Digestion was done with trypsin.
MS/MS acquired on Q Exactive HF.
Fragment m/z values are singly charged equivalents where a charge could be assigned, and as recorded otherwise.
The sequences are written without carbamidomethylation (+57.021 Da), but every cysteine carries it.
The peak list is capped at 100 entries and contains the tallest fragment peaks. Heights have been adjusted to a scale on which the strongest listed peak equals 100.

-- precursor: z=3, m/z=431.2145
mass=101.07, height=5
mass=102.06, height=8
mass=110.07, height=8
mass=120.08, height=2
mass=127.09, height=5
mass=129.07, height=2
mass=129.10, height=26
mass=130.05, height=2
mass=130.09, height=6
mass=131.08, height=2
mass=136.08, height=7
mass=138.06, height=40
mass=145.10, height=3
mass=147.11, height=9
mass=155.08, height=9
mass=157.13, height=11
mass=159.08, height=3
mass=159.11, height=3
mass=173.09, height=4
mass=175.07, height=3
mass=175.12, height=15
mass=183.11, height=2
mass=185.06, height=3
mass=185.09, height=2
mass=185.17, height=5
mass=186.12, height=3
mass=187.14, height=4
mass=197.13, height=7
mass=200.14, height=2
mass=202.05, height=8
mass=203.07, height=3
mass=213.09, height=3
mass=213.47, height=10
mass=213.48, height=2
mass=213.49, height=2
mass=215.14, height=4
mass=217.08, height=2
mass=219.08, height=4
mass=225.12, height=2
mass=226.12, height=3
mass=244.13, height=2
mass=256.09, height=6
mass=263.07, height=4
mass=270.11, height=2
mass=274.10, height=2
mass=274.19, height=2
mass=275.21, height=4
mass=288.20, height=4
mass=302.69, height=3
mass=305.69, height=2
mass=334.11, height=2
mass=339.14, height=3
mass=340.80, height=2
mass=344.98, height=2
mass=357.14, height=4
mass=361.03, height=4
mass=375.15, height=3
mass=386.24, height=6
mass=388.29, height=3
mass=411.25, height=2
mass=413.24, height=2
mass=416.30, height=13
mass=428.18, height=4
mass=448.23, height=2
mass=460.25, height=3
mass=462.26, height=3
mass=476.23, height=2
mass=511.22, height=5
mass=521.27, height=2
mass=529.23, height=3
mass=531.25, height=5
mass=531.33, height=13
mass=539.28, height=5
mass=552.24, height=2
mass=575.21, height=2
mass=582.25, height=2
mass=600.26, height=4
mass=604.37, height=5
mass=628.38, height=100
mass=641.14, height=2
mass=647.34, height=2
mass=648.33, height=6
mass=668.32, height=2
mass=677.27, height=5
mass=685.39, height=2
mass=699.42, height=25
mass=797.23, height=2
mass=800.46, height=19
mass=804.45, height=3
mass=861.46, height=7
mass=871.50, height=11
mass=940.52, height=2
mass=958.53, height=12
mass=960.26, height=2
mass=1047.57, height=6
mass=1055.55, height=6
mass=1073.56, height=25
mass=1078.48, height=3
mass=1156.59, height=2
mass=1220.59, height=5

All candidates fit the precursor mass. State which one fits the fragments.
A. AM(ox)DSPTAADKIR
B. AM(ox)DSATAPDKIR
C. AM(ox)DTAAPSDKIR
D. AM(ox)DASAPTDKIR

B; AM(ox)DSATAPDKIR. Looking at matched b and y ions, we get 10 for A, 13 for B, 9 for C and 10 for D.

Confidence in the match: high
Fragment annotation:
ion	m/z
int. SA-CO	131.08
int. AT-CO	145.10
b2-CH4SO	155.08
int. SA	159.08
int. AT	173.09
int. DS-CO	175.07
y1	175.12
int. DS-H2O	185.06
int. PD-CO	185.09
y3-NH3++	200.14
int. DS	203.07
int. PD	213.09
b2	219.08
int. DK	244.13
int. DSA-H2O	256.09
int. M(ox)D	263.07
b3-CH4SO	270.11
int. DSA	274.10
y2	288.20
y5-H2O++	305.69
b3	334.11
b4-CH4SO	357.14
int. DSAT	375.15
y3	416.30
b5-CH4SO	428.18
b6-CH4SO	529.23
y4	531.33
b6-H2O	575.21
b7-CH4SO	600.26
y5	628.38
y6	699.42
y7	800.46
y8	871.50
y9-H2O	940.52
y9	958.53
y10-H2O	1055.55
y10	1073.56
y11-CH4SO	1156.59
y11	1220.59